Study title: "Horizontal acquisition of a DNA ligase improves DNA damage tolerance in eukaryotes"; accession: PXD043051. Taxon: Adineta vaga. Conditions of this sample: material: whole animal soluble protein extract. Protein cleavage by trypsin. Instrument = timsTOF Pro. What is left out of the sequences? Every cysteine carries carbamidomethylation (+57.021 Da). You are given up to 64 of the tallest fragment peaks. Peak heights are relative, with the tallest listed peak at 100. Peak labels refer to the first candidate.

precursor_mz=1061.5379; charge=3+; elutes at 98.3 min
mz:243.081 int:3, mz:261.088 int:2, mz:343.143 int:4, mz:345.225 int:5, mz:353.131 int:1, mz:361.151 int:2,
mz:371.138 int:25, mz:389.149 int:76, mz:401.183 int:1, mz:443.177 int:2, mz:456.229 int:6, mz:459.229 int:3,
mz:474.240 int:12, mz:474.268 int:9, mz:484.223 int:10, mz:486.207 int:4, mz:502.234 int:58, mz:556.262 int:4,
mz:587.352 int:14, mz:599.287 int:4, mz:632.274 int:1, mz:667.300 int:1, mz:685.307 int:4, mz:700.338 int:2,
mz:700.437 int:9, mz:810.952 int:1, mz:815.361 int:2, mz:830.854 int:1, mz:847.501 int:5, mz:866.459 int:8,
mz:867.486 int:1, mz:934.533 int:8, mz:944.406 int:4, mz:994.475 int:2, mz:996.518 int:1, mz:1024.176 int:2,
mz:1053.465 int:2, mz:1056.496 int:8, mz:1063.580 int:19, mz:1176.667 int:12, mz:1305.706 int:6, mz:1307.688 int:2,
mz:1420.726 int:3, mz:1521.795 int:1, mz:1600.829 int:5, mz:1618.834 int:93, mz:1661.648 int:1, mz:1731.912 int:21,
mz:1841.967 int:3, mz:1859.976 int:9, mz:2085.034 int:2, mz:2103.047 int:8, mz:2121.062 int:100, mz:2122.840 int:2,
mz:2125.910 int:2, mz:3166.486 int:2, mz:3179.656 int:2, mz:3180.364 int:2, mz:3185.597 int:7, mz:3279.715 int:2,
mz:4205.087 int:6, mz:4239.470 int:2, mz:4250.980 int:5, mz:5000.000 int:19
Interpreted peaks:
m/z 345.225: y3
m/z 474.268: y4
m/z 587.352: y5
m/z 700.437: y6
m/z 847.501: y7
m/z 934.533: y8
m/z 1063.580: y9
m/z 1176.667: y10
m/z 1305.706: y11
m/z 1420.726: y12
m/z 1521.795: y13
m/z 1618.834: y14
m/z 1731.912: y15
m/z 866.459: y15(2+)
m/z 1859.976: y16
m/z 1600.829: y14-18
m/z 1841.967: y16-18
m/z 2103.047: y18-17
m/z 459.229: b4-18
m/z 371.138: EMQ-18 internal
m/z 389.149: EMQ internal
m/z 443.177: PTDE internal
m/z 502.234: EMQI internal
m/z 556.262: PTDEI internal
m/z 685.307: PTDEIE internal
Ranked matches:
1. EVTFDTIEKEMQIPTDEIESFIIEAVR (0.99)
PTMs: none; Molecular formula: C141H224N32O49S; Theoretical neutral mass: 3181.5741 Da; Share of listed intensity explained: 64%; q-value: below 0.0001; Measured neutral mass: 3181.592 Da